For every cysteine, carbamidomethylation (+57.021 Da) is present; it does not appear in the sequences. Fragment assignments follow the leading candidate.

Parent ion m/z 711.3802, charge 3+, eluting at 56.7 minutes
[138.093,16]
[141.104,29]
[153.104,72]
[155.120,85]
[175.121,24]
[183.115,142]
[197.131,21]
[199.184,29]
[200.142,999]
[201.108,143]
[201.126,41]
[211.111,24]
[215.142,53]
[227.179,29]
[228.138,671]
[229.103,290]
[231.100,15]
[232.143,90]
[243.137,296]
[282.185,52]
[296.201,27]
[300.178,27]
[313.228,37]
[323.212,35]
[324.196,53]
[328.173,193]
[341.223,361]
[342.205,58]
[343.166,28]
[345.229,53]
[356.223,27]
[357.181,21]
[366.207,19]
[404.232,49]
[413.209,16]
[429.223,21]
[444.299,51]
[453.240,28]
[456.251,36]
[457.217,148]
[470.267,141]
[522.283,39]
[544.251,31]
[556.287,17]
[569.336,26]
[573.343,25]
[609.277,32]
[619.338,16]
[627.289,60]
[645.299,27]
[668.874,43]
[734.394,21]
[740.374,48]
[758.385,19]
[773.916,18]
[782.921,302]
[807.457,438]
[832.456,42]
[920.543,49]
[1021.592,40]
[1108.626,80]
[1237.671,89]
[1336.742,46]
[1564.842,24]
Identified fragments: nothing assigned
Peptide candidates: not identified

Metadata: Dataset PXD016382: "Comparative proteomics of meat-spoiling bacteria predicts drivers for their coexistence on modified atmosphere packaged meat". Experimental condition: material: bacterial cells; medium: meat simulation medium; time: exponential growth phase. Protease: trypsin. The spectra come from Q Exactive HF-X, and fragmentation was by HCD.